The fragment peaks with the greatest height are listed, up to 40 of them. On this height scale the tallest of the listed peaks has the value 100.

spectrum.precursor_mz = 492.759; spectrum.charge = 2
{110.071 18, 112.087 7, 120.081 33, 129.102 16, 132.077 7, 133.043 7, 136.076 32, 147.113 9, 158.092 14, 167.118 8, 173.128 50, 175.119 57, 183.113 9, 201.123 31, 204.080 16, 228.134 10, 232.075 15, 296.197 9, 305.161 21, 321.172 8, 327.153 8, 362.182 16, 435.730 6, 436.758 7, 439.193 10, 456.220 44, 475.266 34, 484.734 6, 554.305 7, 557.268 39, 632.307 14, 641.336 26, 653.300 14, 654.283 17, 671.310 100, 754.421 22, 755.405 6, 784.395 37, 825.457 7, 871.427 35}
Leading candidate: LSINTPN(-17.03)SR (likely, 70%)
Marked peaks:
112.09 imm R-NH3
158.09 y1-NH3+
173.13 a2+
175.12 y1+
183.11 b2-H2O+
201.12 b2+
228.13 int IN
296.20 b3-H2O+
327.15 y6-H2O++
439.19 y4-NH3+
456.22 y4+
557.27 y5+
653.30 y6-H2O+
654.28 y6-NH3+
671.31 y6+
784.40 y7+
871.43 y8+

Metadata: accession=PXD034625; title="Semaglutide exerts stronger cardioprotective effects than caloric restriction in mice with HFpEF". Taxonomy: Mus musculus. Sample conditions: material: blood plasma. The sample was digested using trypsin. Precursor fragmentation: HCD.